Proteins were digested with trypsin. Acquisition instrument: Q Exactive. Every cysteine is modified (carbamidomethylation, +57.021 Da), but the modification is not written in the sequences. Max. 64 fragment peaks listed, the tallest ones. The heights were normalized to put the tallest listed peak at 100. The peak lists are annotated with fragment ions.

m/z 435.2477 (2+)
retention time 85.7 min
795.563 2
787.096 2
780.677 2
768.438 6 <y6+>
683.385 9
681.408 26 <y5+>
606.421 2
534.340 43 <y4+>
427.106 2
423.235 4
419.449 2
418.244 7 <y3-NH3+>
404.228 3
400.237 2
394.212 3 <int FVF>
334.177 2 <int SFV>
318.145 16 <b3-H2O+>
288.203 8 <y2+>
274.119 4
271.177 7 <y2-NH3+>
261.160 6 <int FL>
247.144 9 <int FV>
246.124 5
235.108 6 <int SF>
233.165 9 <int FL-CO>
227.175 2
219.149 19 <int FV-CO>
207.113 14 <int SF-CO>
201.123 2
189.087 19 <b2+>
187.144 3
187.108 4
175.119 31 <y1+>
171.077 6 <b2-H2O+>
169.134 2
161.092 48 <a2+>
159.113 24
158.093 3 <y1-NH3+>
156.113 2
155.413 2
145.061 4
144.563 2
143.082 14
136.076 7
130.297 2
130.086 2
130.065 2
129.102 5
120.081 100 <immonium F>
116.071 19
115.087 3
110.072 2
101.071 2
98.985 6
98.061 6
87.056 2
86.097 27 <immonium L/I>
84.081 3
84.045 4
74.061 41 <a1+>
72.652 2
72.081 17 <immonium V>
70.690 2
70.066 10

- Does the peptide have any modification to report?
  No modification to report.

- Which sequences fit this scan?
  TSFVFLR - 99%

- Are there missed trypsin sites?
  No, none.

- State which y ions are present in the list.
  y1, y2, y4, y5 and y6.